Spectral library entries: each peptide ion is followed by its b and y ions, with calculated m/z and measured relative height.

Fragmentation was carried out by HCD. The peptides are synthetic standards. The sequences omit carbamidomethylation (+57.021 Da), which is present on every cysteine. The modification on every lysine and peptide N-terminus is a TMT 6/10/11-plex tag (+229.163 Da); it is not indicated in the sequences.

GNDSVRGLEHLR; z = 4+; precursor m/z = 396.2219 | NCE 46
-----
    175.119 1.00 (y1)
    288.203 0.52 (y2)
    287.192 0.45 (b1)
    516.262 0.40 (b3)
    401.235 0.23 (b2)
    425.262 0.16 (y3)
    603.294 0.16 (b4)
    429.735 0.12 (b6++)
    213.135 0.11 (y3++)
    724.410 0.08 (y6)
    458.246 0.06 (b7++)
    356.209 0.03 (y9+++)
    533.809 0.03 (y9++)
    554.305 0.03 (y4)
    702.362 0.03 (b5)
-----

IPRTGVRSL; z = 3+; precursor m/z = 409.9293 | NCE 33
-----
    343.254 1.00 (b1)
    531.325 0.80 (y5)
    443.267 0.62 (y8++)
    298.708 0.54 (b3++)
    632.373 0.51 (y6)
    427.276 0.43 (b6++)
    219.134 0.23 (y2)
    132.102 0.21 (y1)
    377.742 0.20 (b5++)
    474.303 0.20 (y4)
    375.235 0.18 (y3)
    316.690 0.07 (y6++)
    349.232 0.07 (b4++)
    505.327 0.05 (b7++)
    266.166 0.03 (y5++)
    394.741 0.02 (y7++)
    440.307 0.02 (b2)
-----

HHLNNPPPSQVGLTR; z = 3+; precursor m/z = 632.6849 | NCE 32
-----
    423.233 1.00 (b5++)
    954.537 0.77 (y9)
    526.298 0.71 (y10++)
    857.484 0.57 (y8)
    471.759 0.55 (b6++)
    845.458 0.49 (b5)
    477.772 0.43 (y9++)
    1051.589 0.36 (y10)
    504.288 0.24 (b2)
    366.211 0.23 (b4++)
    367.229 0.15 (b1)
    252.648 0.13 (b2++)
    617.372 0.13 (b3)
    309.190 0.12 (b3++)
    731.415 0.11 (b4)
    429.246 0.09 (y8++)
    175.119 0.07 (y1)
    446.272 0.07 (y4)
    545.341 0.05 (y5)
    760.431 0.05 (y7)
    1165.632 0.05 (y11)
    673.399 0.04 (y6)
    1279.675 0.04 (y12)
    276.167 0.02 (y2)
    520.285 0.02 (b7++)
    583.320 0.01 (y11++)
-----

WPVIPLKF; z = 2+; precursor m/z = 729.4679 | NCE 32
-----
    416.250 1.00 (b1)
    1042.686 0.86 (y7)
    733.481 0.68 (y4)
    725.455 0.25 (b4)
    646.928 0.14 (b7++)
    612.371 0.12 (b3)
    846.565 0.09 (y5)
    523.344 0.06 (y2)
    945.633 0.03 (y6)
    513.302 0.02 (b2)
    521.847 0.02 (y7++)
    935.592 0.01 (b6)
-----

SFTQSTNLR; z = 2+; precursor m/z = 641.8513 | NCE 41
-----
    175.119 1.00 (y1)
    693.377 0.39 (b4)
    565.318 0.38 (b3)
    317.202 0.35 (b1)
    464.271 0.33 (b2)
    780.409 0.24 (b5)
    995.500 0.22 (b7)
    819.432 0.18 (y7)
    966.500 0.17 (y8)
    881.457 0.14 (b6)
    590.326 0.13 (y5)
    288.203 0.11 (y2)
    718.384 0.09 (y6)
    503.294 0.08 (y4)
    402.246 0.07 (y3)
-----

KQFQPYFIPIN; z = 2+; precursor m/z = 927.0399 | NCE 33
-----
    699.403 1.00 (b7++)
    625.869 0.61 (b6++)
    755.945 0.39 (b8++)
    343.198 0.23 (y3)
    990.614 0.17 (b4)
    1397.798 0.12 (b7)
    1510.882 0.09 (b8)
    544.337 0.05 (b5++)
    587.428 0.04 (b1)
    862.555 0.04 (b3)
    1250.730 0.04 (b6)
    456.282 0.03 (y4)
    715.487 0.03 (b2)
    246.145 0.02 (y2)
-----

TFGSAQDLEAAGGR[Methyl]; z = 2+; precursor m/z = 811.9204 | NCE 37
-----
    687.378 1.00 (y7)
    331.218 0.91 (b1)
    936.462 0.84 (b7)
    445.252 0.71 (y5)
    189.135 0.45 (y1)
    622.340 0.38 (b4)
    478.286 0.35 (b2)
    693.377 0.31 (b5)
    1292.623 0.26 (y13)
    535.308 0.25 (b3)
    1145.555 0.23 (y12)
    821.435 0.22 (b6)
    1178.589 0.19 (b9)
    374.215 0.16 (y4)
    1049.547 0.15 (b8)
    303.178 0.14 (y3)
    802.405 0.13 (y8)
    574.294 0.12 (y6)
    1001.501 0.12 (y10)
    1088.533 0.10 (y11)
    1249.626 0.10 (b10)
    930.464 0.08 (y9)
    246.156 0.07 (y2)
    1320.663 0.05 (b11)
    1434.706 0.05 (b13)
    1377.685 0.04 (b12)
-----

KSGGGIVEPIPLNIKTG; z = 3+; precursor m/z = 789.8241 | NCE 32
-----
    593.863 1.00 (b8++)
    642.390 0.58 (b9++)
    529.342 0.56 (b7++)
    971.609 0.56 (y7)
    479.808 0.50 (b6++)
    486.308 0.26 (y7++)
    698.932 0.26 (b10++)
    534.345 0.22 (y3)
    761.472 0.19 (y5)
    423.266 0.14 (b5++)
    1186.720 0.14 (b8)
    790.485 0.13 (y13++)
    1181.745 0.11 (y9)
    1057.677 0.10 (b7)
    958.609 0.09 (b6)
    647.429 0.08 (y4)
    587.428 0.06 (b1)
    874.556 0.06 (y6)
    1396.856 0.05 (b10)
    845.525 0.04 (b5)
    1084.693 0.03 (y8)
    591.376 0.02 (y9++)
    731.482 0.02 (b3)
    1283.772 0.02 (b9)
    1310.788 0.02 (y10)
    294.218 0.01 (b1++)
    394.755 0.01 (b4++)
    674.460 0.01 (b2)
-----

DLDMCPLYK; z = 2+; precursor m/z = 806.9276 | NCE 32
-----
    573.308 1.00 (b3)
    749.476 0.87 (y4)
    864.379 0.59 (b5)
    376.276 0.47 (y1)
    1040.547 0.45 (y6)
    345.197 0.44 (b1)
    539.339 0.34 (y2)
    704.349 0.34 (b4)
    909.507 0.29 (y5)
    1074.516 0.27 (b7)
    458.281 0.20 (b2)
    1155.574 0.17 (y7)
    1268.658 0.17 (y8)
    1237.579 0.16 (b8)
    652.423 0.07 (y3)
    961.432 0.05 (b6)
-----